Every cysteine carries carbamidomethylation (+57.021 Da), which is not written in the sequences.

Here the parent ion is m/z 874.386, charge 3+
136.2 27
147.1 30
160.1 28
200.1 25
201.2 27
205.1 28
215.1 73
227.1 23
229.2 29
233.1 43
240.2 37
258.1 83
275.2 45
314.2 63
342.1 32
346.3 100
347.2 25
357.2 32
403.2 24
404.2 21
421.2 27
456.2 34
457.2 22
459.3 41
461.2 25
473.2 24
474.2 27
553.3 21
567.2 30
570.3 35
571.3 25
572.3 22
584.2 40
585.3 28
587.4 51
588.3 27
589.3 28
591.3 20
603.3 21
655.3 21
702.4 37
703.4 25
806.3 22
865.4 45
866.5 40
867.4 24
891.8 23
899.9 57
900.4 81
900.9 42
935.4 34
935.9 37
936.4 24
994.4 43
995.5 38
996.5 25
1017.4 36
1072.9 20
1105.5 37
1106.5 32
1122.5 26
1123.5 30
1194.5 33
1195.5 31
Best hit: unassigned

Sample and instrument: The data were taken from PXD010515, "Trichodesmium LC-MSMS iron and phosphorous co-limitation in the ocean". The sample under study is from Trichodesmium erythraeum IMS101. Experimental condition: strain: IMS101. Digest: trypsin. The data come from Orbitrap Fusion. Fragments were measured at unit resolution, so match them within 0.5 m/z.